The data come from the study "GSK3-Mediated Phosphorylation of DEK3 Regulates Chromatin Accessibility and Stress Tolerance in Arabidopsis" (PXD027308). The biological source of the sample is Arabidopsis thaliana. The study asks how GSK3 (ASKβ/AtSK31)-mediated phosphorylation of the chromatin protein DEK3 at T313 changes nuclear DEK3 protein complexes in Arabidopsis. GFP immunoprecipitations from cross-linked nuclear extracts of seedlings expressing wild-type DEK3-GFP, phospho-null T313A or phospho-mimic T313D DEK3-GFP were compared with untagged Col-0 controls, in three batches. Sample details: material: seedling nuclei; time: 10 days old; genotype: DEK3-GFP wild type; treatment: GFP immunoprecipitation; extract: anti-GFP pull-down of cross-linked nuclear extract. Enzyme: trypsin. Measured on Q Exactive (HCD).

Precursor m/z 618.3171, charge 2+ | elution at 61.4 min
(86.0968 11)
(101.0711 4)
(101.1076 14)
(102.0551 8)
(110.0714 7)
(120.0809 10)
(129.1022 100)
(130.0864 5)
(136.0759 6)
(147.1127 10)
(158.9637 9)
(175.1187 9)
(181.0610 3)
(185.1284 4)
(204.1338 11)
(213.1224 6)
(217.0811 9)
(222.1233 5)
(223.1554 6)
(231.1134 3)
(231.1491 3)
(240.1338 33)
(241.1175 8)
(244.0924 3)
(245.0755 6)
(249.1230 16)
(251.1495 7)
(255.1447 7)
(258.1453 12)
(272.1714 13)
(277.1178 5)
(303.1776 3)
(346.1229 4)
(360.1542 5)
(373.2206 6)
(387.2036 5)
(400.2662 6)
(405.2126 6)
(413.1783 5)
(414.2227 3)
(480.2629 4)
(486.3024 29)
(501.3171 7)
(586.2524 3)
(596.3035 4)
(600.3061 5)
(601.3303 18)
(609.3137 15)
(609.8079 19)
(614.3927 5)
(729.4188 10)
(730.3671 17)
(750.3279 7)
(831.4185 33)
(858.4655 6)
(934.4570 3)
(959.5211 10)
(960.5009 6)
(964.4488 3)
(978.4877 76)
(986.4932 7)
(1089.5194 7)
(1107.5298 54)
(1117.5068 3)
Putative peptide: KEFTEDLTPR
Confidence: firm, 99%
Modifications: none
Molecular formula: C54H86N14O19
Calculated monoisotopic mass: 1234.6194 Da
Mass error: +0.2 ppm
Intensity explained: 62%
Backbone bonds with an ion: 9 of 9
Observed mass: 1234.620 Da
Fragment ions:
(86.0968 11) L/I immonium
(101.0711 4) n/a
(101.1076 14) a1
(102.0551 8) E immonium
(110.0714 7) n/a
(120.0809 10) F immonium
(129.1022 100) n/a
(130.0864 5) n/a
(136.0759 6) n/a
(147.1127 10) n/a
(158.9637 9) n/a
(175.1187 9) y1
(181.0610 3) n/a
(185.1284 4) n/a
(204.1338 11) n/a
(213.1224 6) n/a
(217.0811 9) int(ED-CO)
(222.1233 5) n/a
(223.1554 6) n/a
(231.1134 3) int(FT-H2O)
(231.1491 3) n/a
(240.1338 33) b2-H2O
(241.1175 8) b2-NH3
(244.0924 3) n/a
(245.0755 6) int(ED)
(249.1230 16) int(FT)
(251.1495 7) n/a
(255.1447 7) y2-NH3
(258.1453 12) b2
(272.1714 13) y2
(277.1178 5) int(EF)
(303.1776 3) n/a
(346.1229 4) int(TED)
(360.1542 5) n/a
(373.2206 6) y3
(387.2036 5) b3-H2O
(400.2662 6) n/a
(405.2126 6) b3
(413.1783 5) n/a
(414.2227 3) n/a
(480.2629 4) n/a
(486.3024 29) y4
(501.3171 7) n/a
(586.2524 3) n/a
(596.3035 4) n/a
(600.3061 5) n/a
(601.3303 18) y5
(609.3137 15) parent-H2O²⁺
(609.8079 19) parent-NH3²⁺
(614.3927 5) n/a
(729.4188 10) n/a
(730.3671 17) y6
(750.3279 7) b6
(831.4185 33) y7
(858.4655 6) n/a
(934.4570 3) n/a
(959.5211 10) n/a
(960.5009 6) n/a
(964.4488 3) n/a
(978.4877 76) y8
(986.4932 7) n/a
(1089.5194 7) y9-H2O
(1107.5298 54) y9
(1117.5068 3) n/a